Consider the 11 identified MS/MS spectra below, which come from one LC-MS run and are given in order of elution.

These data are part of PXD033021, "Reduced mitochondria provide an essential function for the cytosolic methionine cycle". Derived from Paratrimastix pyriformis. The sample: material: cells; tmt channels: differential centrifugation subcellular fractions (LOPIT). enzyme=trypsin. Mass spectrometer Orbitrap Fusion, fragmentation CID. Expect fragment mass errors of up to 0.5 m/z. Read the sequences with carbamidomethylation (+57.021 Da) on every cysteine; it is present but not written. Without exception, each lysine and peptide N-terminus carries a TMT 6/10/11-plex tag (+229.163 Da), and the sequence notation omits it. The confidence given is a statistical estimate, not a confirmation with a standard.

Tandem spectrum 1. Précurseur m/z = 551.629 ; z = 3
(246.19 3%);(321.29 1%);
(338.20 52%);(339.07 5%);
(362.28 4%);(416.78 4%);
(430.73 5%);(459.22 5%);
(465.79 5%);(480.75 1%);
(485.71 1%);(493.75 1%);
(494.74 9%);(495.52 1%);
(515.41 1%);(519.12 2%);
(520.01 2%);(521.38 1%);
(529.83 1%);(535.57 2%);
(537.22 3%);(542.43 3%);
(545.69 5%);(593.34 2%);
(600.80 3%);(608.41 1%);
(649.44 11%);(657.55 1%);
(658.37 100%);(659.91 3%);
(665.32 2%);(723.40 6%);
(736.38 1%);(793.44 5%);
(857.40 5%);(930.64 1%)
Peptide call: VAHADHGALVDYR [99%]
Identified fragments: 338.20 -> y2, 362.28 -> b5^2, 430.73 -> b6^2, 459.22 -> b7^2, 465.79 -> y8^2, 494.74 -> b8^2, 537.22 -> b3, 542.43 -> b9-H2O^2, 545.69 -> p-H2O^3, 600.80 -> b10^2, 608.41 -> b4, 649.44 -> b11-H2O^2, 658.37 -> b11^2, 665.32 -> y5, 723.40 -> b5, 736.38 -> y6, 793.44 -> y7

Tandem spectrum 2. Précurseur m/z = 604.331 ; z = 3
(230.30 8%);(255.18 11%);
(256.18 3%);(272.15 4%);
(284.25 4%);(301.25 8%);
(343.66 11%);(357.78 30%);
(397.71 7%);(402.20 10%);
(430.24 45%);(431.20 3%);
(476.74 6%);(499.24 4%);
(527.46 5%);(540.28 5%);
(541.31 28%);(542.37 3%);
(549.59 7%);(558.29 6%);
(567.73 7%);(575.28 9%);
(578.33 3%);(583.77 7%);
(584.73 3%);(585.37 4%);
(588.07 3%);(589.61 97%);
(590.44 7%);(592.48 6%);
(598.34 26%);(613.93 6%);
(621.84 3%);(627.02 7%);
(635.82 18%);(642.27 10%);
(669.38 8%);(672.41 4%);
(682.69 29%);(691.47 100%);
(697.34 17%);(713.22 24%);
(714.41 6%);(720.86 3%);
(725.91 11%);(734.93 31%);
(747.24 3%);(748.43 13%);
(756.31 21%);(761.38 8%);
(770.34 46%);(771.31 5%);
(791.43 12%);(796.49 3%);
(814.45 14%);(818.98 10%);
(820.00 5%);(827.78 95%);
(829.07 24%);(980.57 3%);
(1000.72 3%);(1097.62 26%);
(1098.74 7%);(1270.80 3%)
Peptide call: AEQRPWTATPTAPR [99%]
Identified fragments: 255.18 -> y2-NH3, 272.15 -> y2, 301.25 -> b1, 402.20 -> a2, 430.24 -> b2, 431.20 -> b2 13C, 499.24 -> b6^2, 541.31 -> y5, 542.37 -> y5 13C, 558.29 -> b3, 585.37 -> b8^2, 598.34 -> p-H2O^3, 635.82 -> b9^2, 642.27 -> y6, 691.47 -> y12^2, 697.34 -> b4-NH3, 713.22 -> y7, 725.91 -> b11-H2O^2, 734.93 -> b11^2, 756.31 -> y13^2, 761.38 -> b12-H2O^2, 770.34 -> b12^2, 814.45 -> y8, 818.98 -> b13^2, 980.57 -> b6-NH3, 1097.62 -> y10, 1270.80 -> b9

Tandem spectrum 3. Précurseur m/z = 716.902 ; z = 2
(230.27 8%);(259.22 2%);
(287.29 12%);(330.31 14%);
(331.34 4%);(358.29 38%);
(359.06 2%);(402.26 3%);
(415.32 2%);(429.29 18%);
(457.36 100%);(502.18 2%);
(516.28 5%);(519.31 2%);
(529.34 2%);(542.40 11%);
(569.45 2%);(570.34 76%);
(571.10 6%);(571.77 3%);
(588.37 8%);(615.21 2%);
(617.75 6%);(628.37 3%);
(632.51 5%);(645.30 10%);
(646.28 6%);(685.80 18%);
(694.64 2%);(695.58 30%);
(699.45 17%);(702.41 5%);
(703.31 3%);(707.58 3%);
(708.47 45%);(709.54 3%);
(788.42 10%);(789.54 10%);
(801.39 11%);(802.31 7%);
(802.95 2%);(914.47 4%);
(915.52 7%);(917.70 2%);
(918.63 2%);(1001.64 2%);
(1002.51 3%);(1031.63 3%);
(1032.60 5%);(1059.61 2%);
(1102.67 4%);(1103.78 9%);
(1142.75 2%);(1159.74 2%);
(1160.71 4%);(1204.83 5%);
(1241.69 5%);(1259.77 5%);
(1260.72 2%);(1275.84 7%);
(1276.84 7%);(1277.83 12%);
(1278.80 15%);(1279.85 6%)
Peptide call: TANEGVLSGTVR [99%]
Identified fragments: 358.29 -> y3-NH3, 402.26 -> b2, 415.32 -> y4-NH3, 502.18 -> y5-NH3, 516.28 -> b3, 519.31 -> y5, 628.37 -> b4-NH3, 632.51 -> y6, 645.30 -> b4, 702.41 -> b5, 703.31 -> b5 13C, 788.42 -> y8, 801.39 -> b6, 914.47 -> b7, 1001.64 -> b8, 1031.63 -> y10, 1102.67 -> y11, 1241.69 -> b11-NH3

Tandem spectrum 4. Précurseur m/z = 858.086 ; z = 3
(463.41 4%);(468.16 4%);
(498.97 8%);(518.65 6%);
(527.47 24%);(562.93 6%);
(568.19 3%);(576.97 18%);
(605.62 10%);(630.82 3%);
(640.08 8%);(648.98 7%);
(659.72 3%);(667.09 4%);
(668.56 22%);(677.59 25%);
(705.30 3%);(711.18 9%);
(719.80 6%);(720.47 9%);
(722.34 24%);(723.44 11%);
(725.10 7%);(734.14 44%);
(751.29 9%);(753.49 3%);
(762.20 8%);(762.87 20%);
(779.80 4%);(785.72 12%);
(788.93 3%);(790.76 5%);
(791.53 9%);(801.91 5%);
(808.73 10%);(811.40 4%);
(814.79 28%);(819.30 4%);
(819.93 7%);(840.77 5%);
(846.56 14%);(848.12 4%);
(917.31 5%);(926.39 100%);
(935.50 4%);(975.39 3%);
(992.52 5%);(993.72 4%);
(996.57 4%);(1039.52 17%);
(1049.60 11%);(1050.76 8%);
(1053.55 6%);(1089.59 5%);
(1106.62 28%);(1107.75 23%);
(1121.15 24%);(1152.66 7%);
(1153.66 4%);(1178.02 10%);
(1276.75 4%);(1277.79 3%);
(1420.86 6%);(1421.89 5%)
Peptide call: HTPMDNAGVGSGIGGGGRPEYNSI [99%]
Identified fragments: 463.41 -> b6^2, 498.97 -> b7^2, 527.47 -> b8^2, 576.97 -> b9^2, 605.62 -> b10^2, 648.98 -> b11^2, 668.56 -> b12-H2O^2 or a4, 677.59 -> b12^2, 711.18 -> y15^2, 722.34 -> y6, 723.44 -> y6 13C, 734.14 -> b13^2, 762.87 -> b14^2, 785.72 -> b22^3, 788.93 -> y17^2, 811.40 -> b5, 814.79 -> b23^3, 848.12 -> b17^2, 926.39 -> b18^2, 935.50 -> y8, 992.52 -> y9, 993.72 -> y9 13C, 996.57 -> b7, 1049.60 -> y10, 1050.76 -> y10 13C, 1053.55 -> b8, 1089.59 -> y11-NH3, 1106.62 -> y11, 1107.75 -> y11 13C, 1152.66 -> b9, 1153.66 -> b9 13C, 1178.02 -> b22^2, 1276.75 -> y13, 1277.79 -> y13 13C, 1420.86 -> y15, 1421.89 -> y15 13C

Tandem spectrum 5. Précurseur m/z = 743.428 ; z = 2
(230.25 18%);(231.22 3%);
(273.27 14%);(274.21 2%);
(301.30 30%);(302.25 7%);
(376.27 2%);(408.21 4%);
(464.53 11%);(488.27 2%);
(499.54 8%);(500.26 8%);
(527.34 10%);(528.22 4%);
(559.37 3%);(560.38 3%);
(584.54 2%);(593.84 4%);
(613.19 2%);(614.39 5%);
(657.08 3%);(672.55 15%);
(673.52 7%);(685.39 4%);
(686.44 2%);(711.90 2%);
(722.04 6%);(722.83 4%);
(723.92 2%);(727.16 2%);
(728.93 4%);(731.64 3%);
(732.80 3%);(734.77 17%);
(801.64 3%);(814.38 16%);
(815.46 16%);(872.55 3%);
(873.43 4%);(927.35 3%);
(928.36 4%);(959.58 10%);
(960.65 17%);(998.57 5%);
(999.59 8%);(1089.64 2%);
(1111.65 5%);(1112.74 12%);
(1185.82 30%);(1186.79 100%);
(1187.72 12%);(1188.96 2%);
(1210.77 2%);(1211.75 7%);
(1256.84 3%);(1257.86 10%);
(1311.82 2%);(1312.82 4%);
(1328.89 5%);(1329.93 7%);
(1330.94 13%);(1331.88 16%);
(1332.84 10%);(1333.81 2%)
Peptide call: APESAEIALVTR [99%]
Identified fragments: 273.27 -> a1, 301.30 -> b1, 488.27 -> y4, 527.34 -> b3, 528.22 -> b3 13C, 559.37 -> y5, 614.39 -> b4, 672.55 -> y6, 673.52 -> y6 13C, 685.39 -> b5, 686.44 -> b5 13C, 734.77 -> p-H2O^2, 801.64 -> y7, 814.38 -> b6, 872.55 -> y8, 959.58 -> y9, 998.57 -> b8, 1111.65 -> b9, 1185.82 -> y11, 1210.77 -> b10, 1311.82 -> b11

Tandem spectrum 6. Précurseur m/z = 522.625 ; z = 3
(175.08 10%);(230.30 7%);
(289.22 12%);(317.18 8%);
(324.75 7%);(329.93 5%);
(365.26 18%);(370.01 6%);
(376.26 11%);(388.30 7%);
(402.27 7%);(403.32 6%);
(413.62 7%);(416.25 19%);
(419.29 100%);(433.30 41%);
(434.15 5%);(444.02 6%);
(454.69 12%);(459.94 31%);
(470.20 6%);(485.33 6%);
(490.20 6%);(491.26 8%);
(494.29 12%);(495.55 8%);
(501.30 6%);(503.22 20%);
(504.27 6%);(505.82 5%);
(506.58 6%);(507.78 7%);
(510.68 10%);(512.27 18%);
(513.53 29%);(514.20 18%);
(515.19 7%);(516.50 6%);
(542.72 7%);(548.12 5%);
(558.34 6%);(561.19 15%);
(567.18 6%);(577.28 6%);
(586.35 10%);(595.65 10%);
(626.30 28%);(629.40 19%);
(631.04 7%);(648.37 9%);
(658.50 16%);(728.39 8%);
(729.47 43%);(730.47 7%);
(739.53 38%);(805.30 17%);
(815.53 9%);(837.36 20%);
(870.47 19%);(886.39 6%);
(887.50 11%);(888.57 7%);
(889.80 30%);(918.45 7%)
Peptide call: DM(+15.99)LAEISQGK [90%]
Identified fragments: 317.18 -> a1, 324.75 -> y4^2, 376.26 -> y1, 416.25 -> y2-NH3, 433.30 -> y2, 434.15 -> y2 13C, 459.94 -> b6^2, 494.29 -> b7-H2O^2, 503.22 -> b7^2, 561.19 -> y3, 577.28 -> a3, 595.65 -> b9^2, 648.37 -> y4, 805.30 -> b5, 918.45 -> b6

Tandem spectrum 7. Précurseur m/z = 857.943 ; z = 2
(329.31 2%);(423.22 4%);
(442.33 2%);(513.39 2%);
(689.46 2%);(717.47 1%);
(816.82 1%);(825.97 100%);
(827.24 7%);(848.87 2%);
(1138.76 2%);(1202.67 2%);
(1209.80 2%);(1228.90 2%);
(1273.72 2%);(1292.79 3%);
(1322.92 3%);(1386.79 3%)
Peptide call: VIAGFM(+15.99)AQGGDFTR [90%]
Identified fragments: 329.31 -> b1, 423.22 -> y3, 442.33 -> b2, 513.39 -> b3, 717.47 -> b5, 848.87 -> p-H2O^2, 1202.67 -> y11, 1273.72 -> y12, 1292.79 -> b11, 1386.79 -> y13

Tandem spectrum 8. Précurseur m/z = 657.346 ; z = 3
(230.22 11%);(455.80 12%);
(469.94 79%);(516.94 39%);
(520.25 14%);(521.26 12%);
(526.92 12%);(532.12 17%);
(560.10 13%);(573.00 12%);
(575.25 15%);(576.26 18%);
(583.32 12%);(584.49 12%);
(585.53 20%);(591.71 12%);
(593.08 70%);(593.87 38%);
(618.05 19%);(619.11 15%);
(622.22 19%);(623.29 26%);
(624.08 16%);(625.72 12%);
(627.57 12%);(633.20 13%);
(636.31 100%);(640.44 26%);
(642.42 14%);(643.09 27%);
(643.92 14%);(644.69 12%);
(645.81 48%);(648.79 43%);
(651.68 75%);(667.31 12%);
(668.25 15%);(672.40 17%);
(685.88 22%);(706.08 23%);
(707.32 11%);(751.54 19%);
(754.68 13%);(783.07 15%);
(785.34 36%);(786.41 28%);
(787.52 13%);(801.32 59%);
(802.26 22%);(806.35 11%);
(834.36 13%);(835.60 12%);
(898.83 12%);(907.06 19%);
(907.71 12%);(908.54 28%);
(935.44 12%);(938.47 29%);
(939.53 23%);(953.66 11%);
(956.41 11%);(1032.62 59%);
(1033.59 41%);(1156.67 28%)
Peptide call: MTPLEHPTQWLMTR [99%]
Identified fragments: 469.94 -> b6^2, 516.94 -> y8^2, 520.25 -> y4, 585.53 -> y9^2, 651.68 -> p-H2O^3, 672.40 -> b4, 801.32 -> b5, 802.26 -> b5 13C, 834.36 -> y6, 935.44 -> y7, 938.47 -> b6, 1032.62 -> y8, 1033.59 -> y8 13C

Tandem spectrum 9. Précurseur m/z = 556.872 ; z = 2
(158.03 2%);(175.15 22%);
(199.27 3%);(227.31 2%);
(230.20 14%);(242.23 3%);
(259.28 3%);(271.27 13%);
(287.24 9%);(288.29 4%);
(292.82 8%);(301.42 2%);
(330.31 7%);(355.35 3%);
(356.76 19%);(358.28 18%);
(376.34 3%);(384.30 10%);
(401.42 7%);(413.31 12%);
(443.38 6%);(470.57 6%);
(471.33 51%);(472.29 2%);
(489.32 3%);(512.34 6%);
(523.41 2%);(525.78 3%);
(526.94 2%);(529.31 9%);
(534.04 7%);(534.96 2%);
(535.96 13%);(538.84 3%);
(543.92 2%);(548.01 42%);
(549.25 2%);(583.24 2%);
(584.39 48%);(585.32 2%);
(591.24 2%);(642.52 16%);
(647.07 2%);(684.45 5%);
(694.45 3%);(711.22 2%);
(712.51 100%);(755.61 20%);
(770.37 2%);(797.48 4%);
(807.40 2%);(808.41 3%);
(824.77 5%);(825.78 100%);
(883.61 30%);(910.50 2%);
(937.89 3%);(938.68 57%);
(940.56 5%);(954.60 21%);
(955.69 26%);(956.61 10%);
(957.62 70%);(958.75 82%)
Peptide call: GALIQLLR [99%]
Identified fragments: 175.15 -> y1, 259.28 -> a1, 271.27 -> y2-NH3, 287.24 -> b1, 288.29 -> y2, 330.31 -> a2, 358.28 -> b2, 384.30 -> y3-NH3, 401.42 -> y3, 443.38 -> a3, 471.33 -> b3, 472.29 -> b3 13C, 512.34 -> y4-NH3, 529.31 -> y4, 548.01 -> p-H2O^2, 584.39 -> b4, 585.32 -> b4 13C, 642.52 -> y5, 694.45 -> b5-H2O, 712.51 -> b5, 755.61 -> y6, 825.78 -> b6, 938.68 -> b7

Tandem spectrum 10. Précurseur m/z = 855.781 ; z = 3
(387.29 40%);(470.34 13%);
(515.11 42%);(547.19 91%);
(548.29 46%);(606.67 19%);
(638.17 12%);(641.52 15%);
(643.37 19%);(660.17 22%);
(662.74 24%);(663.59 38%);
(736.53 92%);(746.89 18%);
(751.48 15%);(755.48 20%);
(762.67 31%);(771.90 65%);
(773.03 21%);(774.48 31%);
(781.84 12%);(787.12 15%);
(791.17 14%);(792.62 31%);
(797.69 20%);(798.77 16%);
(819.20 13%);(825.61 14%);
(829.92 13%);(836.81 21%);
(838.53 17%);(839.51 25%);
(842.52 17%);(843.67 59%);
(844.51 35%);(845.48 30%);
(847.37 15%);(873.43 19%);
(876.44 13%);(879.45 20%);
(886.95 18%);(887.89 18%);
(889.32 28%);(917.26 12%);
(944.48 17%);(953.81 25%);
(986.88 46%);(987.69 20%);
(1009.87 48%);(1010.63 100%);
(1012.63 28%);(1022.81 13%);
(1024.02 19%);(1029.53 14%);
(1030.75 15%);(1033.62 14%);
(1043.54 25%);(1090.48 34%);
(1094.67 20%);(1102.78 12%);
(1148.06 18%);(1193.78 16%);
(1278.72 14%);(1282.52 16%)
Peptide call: DNTTLVLGPALFAFSEICPDR [90%]
Identified fragments: 387.29 -> y3, 547.19 -> y4, 606.67 -> b10^2, 643.37 -> b4-H2O or y5-NH3, 660.17 -> y5, 736.53 -> b12^2, 771.90 -> b13^2, 774.48 -> b5, 847.37 -> y15^2, 873.43 -> b6, 876.44 -> y7, 889.32 -> b15^2, 953.81 -> b16^2, 1009.87 -> b17^2, 1043.54 -> b8, 1090.48 -> b18^2, 1094.67 -> y9

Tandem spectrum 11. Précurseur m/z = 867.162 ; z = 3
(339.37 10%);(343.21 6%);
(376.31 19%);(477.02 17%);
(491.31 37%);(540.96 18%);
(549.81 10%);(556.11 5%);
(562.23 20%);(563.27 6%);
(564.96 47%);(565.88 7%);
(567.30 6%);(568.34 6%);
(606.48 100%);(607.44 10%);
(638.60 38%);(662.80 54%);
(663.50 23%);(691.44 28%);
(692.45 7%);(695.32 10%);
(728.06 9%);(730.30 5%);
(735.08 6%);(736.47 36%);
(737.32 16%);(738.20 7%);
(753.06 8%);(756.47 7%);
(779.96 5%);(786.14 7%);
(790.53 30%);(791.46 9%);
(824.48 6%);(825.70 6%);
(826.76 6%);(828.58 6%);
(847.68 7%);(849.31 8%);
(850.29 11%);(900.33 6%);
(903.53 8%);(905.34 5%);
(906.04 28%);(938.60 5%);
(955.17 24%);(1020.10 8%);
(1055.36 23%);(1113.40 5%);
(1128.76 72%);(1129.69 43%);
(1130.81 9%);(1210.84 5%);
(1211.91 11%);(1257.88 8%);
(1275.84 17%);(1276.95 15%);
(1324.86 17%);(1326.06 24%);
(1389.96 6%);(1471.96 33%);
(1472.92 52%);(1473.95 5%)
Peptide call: IDPNSLTQLLFPQLVEADK [99%]
Identified fragments: 343.21 -> b1, 376.31 -> y1, 491.31 -> y2, 564.96 -> y8^2, 606.48 -> b9^2, 638.60 -> y9^2, 662.80 -> b10^2, 691.44 -> y4, 692.45 -> y4 13C, 695.32 -> y10^2, 736.47 -> b11^2, 756.47 -> b5, 790.53 -> y5, 791.46 -> y5 13C, 849.31 -> b13^2, 903.53 -> y6, 955.17 -> b15^2, 1055.36 -> b17^2, 1128.76 -> y8, 1129.69 -> y8 13C, 1275.84 -> y9, 1276.95 -> y9 13C, 1324.86 -> b10, 1471.96 -> b11